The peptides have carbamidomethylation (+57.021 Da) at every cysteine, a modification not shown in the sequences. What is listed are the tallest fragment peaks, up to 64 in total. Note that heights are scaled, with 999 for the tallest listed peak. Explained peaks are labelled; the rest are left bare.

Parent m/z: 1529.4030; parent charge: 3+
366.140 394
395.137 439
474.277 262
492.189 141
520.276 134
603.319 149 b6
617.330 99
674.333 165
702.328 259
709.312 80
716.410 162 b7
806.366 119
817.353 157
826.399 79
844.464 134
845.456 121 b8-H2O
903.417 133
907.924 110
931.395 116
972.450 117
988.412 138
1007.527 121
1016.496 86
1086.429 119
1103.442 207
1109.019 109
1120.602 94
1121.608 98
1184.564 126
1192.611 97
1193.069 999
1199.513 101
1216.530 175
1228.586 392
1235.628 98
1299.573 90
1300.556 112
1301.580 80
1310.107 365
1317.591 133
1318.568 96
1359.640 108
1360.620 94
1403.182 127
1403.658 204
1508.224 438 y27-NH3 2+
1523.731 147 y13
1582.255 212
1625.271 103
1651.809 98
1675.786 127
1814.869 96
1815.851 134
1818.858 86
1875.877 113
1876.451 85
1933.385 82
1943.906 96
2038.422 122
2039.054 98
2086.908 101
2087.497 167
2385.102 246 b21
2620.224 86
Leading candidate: LLTM[+15.9949]AGIFDCW[+3.9949]EPPEGGDVLYSYTIITVDSCKGLSDIHHR [long shot]
Neutral mass: 4585.187 Da

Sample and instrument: The sample was prepared from Homo sapiens. Plasma depleted of six abundant proteins (Hu6 affinity cartridge), short SDS-PAGE migration, single band excised, trypsin digestion, label-free LC-MS/MS on Q Exactive HF. Sample details: material: depleted plasma; time: baseline; treatment: none (pre-treatment); clinical group: axial spondyloarthritis, non-responder. Enzyme used for proteolysis: trypsin. MS used: Q Exactive HF.